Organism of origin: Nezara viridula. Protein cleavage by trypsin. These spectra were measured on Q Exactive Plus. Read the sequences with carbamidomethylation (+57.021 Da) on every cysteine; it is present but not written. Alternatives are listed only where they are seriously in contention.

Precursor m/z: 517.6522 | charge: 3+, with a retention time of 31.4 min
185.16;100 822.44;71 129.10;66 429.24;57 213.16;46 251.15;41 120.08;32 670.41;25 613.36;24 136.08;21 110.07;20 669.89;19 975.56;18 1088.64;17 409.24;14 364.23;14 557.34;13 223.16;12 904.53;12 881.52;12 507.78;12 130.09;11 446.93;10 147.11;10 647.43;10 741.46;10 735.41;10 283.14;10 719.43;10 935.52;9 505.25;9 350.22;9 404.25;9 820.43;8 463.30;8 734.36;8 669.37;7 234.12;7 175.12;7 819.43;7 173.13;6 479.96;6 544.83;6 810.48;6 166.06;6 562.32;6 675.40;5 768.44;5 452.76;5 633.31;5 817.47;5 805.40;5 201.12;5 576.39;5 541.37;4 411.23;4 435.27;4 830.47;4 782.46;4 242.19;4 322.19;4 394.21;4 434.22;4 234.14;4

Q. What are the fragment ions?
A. immonium H 110.07; y1-H2O 129.10; y1-NH3 130.09; immonium Y 136.08; y1 147.11; a2 185.16; b2 213.16; int(LH-CO) 223.16; int(LK) 242.19; int(LH) 251.15; int(PGQ) 283.14; int(HLA) 322.19; int(VLH) 350.22; int(LHL) 364.23; y11+++ 409.24; y4-H2O 411.23; y4 429.24; int(LHLA) 435.27; y12+++ 446.93; y8++ 452.76; b4 463.30; y13+++ 479.96; y10++ 544.83; y5 557.34; b5 576.39; y11++ 613.36; b6 647.43; y12++ 669.89; y13++ 719.43; y7 741.46; b7 810.48; b8 881.52; y8 904.53; y9 975.56; y10 1088.64

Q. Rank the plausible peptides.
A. IVLHLAYALKPGQK
Probability correct: 99%